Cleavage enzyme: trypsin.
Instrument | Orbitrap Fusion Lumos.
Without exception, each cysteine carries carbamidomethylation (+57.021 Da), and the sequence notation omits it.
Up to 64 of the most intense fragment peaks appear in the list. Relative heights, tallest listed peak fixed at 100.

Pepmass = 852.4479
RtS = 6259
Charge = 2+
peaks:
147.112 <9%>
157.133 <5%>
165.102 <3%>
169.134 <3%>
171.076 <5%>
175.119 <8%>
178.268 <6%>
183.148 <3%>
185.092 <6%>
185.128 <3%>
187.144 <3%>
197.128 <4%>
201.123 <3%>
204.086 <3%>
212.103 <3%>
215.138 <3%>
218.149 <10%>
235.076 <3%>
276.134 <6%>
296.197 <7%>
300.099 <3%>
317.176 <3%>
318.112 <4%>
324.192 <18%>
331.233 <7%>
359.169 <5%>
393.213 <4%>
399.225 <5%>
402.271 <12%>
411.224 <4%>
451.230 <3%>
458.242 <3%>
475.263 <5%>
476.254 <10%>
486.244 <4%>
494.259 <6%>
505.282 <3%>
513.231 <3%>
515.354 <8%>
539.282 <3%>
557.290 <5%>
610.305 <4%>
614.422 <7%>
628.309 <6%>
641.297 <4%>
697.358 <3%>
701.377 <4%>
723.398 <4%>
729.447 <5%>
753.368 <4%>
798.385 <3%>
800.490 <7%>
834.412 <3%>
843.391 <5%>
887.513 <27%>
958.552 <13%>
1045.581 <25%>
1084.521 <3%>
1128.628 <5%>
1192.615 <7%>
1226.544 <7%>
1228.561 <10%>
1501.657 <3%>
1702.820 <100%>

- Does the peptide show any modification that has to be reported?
  Yes. Mods: cyclisation to pyroglutamate on the N-terminus and oxidation on M6.

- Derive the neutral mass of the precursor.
  1702.881 Da, from (m/z − 1.00728) × 2.

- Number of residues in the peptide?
  The peptide is 17 residues long.

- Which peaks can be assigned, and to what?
  147.112 = y1, 218.149 = y2, 331.233 = y3, 402.271 = y4, 515.354 = y5, 614.422 = y6, 729.447 = y7, 800.490 = y8, 887.513 = y9, 958.552 = y10, 1045.581 = y11, 1192.615 = y12, 324.192 = b3, 411.224 = b4, 201.123 = y2-NH3, 1128.628 = y12-CH4SO, 393.213 = b4-H2O, 494.259 = b5-H2O, 641.297 = b6-H2O, 197.128 = a2, 296.197 = a3, 399.225 = int ADVL

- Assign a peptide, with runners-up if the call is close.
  {"(-17.03)-QLVSTM(+15.99)SASADVLALAK": "99%"}

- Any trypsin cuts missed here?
  Count: 0.

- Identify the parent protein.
  Cytochrome b-c1 complex subunit Rieske, mitochondrial (g.17934, A0A1B6H430, Cuerna arida), residues 72 to 88.

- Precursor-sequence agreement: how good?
  Expected m/z 852.4478; deviation +0.1 ppm.